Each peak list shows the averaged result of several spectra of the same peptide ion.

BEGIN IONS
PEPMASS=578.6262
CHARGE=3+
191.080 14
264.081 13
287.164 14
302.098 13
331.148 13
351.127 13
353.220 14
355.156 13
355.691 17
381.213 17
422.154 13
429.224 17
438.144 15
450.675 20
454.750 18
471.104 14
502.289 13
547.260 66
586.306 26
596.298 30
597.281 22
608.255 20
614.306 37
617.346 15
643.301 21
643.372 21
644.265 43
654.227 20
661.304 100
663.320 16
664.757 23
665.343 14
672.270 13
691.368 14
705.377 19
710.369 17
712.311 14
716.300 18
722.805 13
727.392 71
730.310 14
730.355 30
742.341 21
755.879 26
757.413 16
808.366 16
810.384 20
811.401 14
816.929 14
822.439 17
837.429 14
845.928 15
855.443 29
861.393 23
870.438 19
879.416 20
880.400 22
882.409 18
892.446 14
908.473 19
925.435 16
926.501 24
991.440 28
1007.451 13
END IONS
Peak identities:
- 331.148: y6^2
- 355.691: b6-17^2
- 454.750: b8-18^2
- 547.260: y5
- 586.306: a5
- 596.298: b5-18
- 597.281: b5-17
- 614.306: b5
- 643.301: y6-18
- 644.265: y6-17
- 661.304: y6
- 665.343: y12-18^2
- 710.369: b6-17
- 727.392: b6
- 730.355: y13-17^2
- 808.366: y7
- 837.429: b7-18
- 855.443: b7
- 861.393: y8-18
- 879.416: y8
- 908.473: b8-18
- 926.501: b8
- 1007.451: y9
Possible sequences:
  EKENLLQAFNSMPGR (0.99)
Calculated monoisotopic mass: 1732.8567 Da
Bond coverage: 6 of 14
Order taken from the database: E1-L5, S11-R15

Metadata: The analysed material came from Zea mays. Note that fragmentation was by CID.